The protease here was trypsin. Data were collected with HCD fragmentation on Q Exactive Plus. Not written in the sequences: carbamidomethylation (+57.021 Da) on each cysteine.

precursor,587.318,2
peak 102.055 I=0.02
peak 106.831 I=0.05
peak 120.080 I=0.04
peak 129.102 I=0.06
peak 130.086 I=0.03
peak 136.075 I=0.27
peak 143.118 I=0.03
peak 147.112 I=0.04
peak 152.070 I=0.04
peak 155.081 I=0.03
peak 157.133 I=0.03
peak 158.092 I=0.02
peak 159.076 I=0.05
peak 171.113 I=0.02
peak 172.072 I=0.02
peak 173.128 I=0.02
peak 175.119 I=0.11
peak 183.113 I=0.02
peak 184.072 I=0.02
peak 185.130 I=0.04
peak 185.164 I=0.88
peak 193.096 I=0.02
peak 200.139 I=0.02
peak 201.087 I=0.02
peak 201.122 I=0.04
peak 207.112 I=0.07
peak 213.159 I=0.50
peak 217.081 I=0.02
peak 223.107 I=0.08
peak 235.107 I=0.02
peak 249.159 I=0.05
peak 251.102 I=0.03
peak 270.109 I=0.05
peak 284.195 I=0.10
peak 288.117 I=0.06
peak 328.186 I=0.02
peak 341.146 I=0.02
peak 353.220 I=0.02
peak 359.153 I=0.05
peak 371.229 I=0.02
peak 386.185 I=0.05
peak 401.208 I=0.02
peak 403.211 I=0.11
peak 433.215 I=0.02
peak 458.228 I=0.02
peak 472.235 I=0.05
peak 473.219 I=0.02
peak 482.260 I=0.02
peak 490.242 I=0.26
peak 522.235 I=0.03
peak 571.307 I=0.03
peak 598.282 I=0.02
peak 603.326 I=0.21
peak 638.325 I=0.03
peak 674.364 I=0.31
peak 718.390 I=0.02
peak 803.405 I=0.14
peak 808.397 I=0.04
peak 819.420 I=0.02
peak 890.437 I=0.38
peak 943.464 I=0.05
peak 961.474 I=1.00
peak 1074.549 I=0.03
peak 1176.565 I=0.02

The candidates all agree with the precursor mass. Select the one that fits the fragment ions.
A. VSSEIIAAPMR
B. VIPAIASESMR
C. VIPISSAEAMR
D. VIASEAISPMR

Answer: D (VIASEAISPMR).

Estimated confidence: 0.99
Marked peaks:
| m/z | ion |
|---|---|
| 961.474 | y9 |
| 185.164 | a2 |
| 213.159 | b2 |
| 890.437 | y8 |
| 674.364 | y6 |
| 490.242 | y4 |
| 603.326 | y5 |
| 803.405 | y7 |
| 403.211 | y3 |
| 175.119 | y1 |
| 284.195 | b3 |
| 288.117 | int ASE |
| 472.235 | y4-H2O |
| 943.464 | y9-H2O |
| 386.185 | y3-NH3 |
| 159.076 | int AS |
| 359.153 | int ASEA |
| 270.109 | int ASE-H2O |
| 201.122 | int IS |
| 1074.549 | y10 |
| 571.307 | b6 |
| 371.229 | b4 |
| 473.219 | y4-NH3 |
| 353.220 | b4-H2O |
| 102.055 | imm E |
| 158.092 | y1-NH3 |
| 183.113 | int IS-H2O |
| 217.081 | int SE |
| 482.260 | b5-H2O |
| 201.087 | int EA |
| 173.128 | int IS-CO |